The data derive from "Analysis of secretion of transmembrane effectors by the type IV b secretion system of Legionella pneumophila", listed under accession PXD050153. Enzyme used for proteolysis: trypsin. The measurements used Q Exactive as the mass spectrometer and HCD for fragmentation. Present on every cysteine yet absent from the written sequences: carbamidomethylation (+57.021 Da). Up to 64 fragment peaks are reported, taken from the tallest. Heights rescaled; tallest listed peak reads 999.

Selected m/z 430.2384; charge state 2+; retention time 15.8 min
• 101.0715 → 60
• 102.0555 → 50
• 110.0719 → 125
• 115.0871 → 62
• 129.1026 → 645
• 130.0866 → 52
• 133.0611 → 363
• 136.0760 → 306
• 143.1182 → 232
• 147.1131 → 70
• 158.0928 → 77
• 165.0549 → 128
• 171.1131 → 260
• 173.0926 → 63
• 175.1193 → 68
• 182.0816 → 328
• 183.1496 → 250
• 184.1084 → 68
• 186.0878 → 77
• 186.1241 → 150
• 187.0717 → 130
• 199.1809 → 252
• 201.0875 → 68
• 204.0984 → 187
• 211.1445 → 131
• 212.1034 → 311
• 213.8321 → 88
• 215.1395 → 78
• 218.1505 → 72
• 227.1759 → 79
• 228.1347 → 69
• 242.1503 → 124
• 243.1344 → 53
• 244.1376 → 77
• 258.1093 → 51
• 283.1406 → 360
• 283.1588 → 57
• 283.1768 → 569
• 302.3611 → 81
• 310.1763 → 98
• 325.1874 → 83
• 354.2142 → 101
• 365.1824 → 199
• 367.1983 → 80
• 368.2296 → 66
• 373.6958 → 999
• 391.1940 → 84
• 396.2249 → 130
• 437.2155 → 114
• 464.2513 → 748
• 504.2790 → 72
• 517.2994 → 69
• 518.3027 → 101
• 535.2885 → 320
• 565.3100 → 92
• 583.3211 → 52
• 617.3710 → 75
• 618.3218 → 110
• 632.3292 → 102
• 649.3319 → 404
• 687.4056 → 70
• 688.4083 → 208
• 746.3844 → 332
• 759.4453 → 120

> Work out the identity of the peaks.
y7^2 = 373.6958, y4 = 464.2513, int PGK = 283.1768, y6 = 649.3319, int PNA = 283.1406, y7 = 746.3844, y1 = 182.0816, y5 = 535.2885, imm Y = 136.0760, a2 = 183.1496, y7-NH3^2 = 365.1824, b2 = 211.1445, b4 = 396.2249, int PNAPG = 437.2155, int APGK = 354.2142, y2 = 310.1763, int PNAPGK = 565.3100, b3 = 325.1874, y3 = 367.1983, a4 = 368.2296

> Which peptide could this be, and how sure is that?
* LPNAPGKY: very strong